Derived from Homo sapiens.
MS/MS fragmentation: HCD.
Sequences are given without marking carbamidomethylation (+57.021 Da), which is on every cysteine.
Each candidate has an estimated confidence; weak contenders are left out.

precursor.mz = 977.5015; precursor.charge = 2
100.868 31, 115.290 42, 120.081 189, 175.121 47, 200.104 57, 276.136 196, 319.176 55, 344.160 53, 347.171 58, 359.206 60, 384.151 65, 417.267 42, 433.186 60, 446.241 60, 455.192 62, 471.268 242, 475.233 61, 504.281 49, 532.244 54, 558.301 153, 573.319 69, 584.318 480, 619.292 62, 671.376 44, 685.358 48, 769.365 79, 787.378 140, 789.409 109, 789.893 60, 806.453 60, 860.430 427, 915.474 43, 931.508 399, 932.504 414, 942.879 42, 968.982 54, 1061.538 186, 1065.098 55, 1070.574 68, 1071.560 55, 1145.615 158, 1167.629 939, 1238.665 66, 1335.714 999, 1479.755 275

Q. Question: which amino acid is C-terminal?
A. R = arginine.

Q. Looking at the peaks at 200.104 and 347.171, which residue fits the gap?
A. The gap comes to 147.067. The residue that fits is phenylalanine (F), residue mass 147.068.

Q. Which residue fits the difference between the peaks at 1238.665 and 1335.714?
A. The gap comes to 97.049. The residue that fits is proline (P), residue mass 97.053.

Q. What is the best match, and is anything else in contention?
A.
#1 AGAFQGSPAPPLPSVMSPSR (prob. 99%)

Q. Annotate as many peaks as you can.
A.
| m/z | ion |
|---|---|
| 175.121 | y1 |
| 359.206 | y3 |
| 446.241 | y4 |
| 860.430 | y8 |
| 1070.574 | y10 |
| 1167.629 | y11 |
| 584.318 | y11++ |
| 1238.665 | y12 |
| 1335.714 | y13 |
| 1479.755 | y15 |
| 200.104 | b3 |
| 347.171 | b4 |
| 475.233 | b5 |
| 619.292 | b7 |
| 787.378 | b9 |
| 769.365 | b9-H2O |
| 319.176 | a4 |
| 968.982 | precursor-NH3++ |
| 276.136 | FQ internal |
| 120.081 | imm(F) |

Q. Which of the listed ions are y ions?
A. y1, y3, y4, y8, y10, y11, y12, y13 and y15.